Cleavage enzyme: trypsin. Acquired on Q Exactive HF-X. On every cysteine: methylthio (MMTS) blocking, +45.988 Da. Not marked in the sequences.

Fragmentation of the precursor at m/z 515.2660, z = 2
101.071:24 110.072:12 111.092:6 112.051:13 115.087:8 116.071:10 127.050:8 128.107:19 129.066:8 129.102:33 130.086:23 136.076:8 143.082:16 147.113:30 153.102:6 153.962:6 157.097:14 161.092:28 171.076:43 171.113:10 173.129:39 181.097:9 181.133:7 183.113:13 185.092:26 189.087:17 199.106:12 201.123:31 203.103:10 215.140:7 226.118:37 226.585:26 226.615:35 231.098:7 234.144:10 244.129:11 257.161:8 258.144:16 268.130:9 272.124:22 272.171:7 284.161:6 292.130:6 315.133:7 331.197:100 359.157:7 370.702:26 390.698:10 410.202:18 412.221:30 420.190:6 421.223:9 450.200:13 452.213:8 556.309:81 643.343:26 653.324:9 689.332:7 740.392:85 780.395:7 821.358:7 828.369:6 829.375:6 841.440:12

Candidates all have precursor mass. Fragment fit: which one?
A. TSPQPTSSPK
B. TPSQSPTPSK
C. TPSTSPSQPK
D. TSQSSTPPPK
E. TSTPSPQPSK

E
Matched fragment ions of the b and y series: 5 for A, 4 for B, 4 for C, 4 for D and 10 for E.

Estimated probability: 99%
What each peak is: 101.071 Q immonium; 129.102 y1-H2O; 130.086 y1-NH3; 147.113 y1; 157.097 internal-PS-CO; 161.092 a2; 171.076 b2-H2O; 171.113 internal-TP-CO; 181.097 internal-TP-H2O; 185.092 internal-PS; 189.087 b2; 199.106 internal-TP; 226.118 internal-PQ; 234.144 y2; 272.124 b3-H2O; 331.197 y3; 370.702 y7++; 410.202 internal-PSPQ; 412.221 y8-H2O++; 421.223 y8++; 556.309 y5; 643.343 y6; 740.392 y7; 841.440 y8